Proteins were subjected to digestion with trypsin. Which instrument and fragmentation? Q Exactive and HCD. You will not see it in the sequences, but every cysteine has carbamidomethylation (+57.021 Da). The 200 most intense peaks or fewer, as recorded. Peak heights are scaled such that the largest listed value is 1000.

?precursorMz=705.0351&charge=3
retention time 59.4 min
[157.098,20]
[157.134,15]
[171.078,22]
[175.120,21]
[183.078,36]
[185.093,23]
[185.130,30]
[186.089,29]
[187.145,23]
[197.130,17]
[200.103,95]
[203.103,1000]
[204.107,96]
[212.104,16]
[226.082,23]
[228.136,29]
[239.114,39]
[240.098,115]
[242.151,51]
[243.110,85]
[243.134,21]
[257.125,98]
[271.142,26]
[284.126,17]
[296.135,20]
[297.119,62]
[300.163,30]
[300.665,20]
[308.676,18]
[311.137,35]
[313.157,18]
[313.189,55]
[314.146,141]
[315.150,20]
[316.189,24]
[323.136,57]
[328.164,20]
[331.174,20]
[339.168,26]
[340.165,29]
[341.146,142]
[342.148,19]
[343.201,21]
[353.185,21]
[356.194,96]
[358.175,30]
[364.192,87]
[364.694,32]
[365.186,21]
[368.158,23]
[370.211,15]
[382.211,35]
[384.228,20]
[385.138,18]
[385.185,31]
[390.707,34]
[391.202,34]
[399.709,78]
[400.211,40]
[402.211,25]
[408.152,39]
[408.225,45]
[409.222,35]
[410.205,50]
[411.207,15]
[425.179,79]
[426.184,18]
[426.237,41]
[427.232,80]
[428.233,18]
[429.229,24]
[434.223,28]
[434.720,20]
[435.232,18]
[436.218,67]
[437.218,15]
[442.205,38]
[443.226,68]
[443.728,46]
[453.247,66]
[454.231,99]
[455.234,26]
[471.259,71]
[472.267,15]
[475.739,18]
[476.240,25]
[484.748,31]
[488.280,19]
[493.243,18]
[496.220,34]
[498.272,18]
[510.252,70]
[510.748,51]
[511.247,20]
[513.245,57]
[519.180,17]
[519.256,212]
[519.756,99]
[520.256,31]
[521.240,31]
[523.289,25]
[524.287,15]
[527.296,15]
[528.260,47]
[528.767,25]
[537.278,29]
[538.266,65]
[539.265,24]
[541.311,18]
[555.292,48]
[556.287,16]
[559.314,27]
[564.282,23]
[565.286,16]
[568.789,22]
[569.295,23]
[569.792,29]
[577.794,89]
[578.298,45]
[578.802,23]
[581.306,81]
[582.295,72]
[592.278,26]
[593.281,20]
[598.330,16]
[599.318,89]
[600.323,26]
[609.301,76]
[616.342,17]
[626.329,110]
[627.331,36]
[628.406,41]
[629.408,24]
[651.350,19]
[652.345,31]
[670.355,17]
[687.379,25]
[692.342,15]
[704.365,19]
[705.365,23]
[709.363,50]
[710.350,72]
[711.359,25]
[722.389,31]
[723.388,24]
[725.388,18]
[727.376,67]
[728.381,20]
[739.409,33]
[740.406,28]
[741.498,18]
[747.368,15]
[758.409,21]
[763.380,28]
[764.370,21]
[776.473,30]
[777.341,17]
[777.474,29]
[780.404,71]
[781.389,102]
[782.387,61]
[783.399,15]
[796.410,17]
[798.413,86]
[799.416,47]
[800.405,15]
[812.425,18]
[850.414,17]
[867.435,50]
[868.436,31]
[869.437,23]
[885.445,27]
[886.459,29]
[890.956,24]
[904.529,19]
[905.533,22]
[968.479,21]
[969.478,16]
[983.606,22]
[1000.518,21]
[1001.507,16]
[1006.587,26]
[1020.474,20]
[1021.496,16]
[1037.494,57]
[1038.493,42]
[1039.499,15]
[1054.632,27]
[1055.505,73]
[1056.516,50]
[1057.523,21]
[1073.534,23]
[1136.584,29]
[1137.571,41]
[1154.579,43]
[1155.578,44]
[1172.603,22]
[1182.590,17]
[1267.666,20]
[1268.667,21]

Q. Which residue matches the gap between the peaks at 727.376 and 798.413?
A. Here the gap is 71.037, a match for alanine (A) with its residue mass of 71.037.

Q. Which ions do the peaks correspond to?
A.
mz,ion
157.134,internal-LA-CO
185.093,y2-H2O+
185.130,internal-LA
186.089,internal-AN
200.103,internal-QA
203.103,y2+
204.107,y2+ iso1
239.114,b2-H2O+
240.098,b2-NH3+
242.151,internal-LQ
243.110,internal-NQ
257.125,b2+
271.142,internal-AQA
313.189,internal-LAQ
314.146,internal-QAN
315.150,internal-QAN iso1
316.189,y3+
328.164,internal-QQA
340.165,b3-H2O+
341.146,b3-NH3+
342.148,b3-NH3+ iso1
343.201,internal-QTL
356.194,internal-NQL
358.175,b3+
370.211,internal-LQQ
384.228,internal-LAQA
385.185,internal-AQAN
426.237,y4-H2O+
427.232,internal-ANQL
428.233,internal-ANQL iso1
442.205,internal-QANQ
453.247,b4-H2O+
454.231,b4-NH3+
455.234,b4-NH3+ iso1
471.259,b4+
581.306,b5-H2O+
582.295,b5-NH3+
599.318,b5+
600.323,b5+ iso1
709.363,b6-H2O+
710.350,b6-NH3+
711.359,b6-NH3+ iso1
727.376,b6+
728.381,b6+ iso1
780.404,b7-H2O+
781.389,b7-NH3+
782.387,b7-NH3+ iso1
798.413,b7+
799.416,b7+ iso1
867.435,b8-H2O+
868.436,b8-H2O+ iso1
869.437,b8-H2O+ iso2
885.445,b8+
968.479,b9-H2O+
969.478,b9-H2O+ iso1
1073.534,b10+
1154.579,b11-H2O+
1155.578,b11-NH3+
1172.603,b11+
1267.666,b12-H2O+
1268.667,b12-H2O+ iso1

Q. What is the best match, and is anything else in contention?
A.
  QQTLQQASTSVLAQANQLPS	99%

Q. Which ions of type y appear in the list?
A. y2 and y3.

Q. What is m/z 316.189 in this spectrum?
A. The annotation at m/z 316.189 is y3+, which stands for the last 3 residues (LPS), charge 1+.

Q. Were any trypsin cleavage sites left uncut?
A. Missed sites: 0.

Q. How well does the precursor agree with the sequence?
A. The calculated m/z comes out at 705.0343, for an error of +1.1 ppm.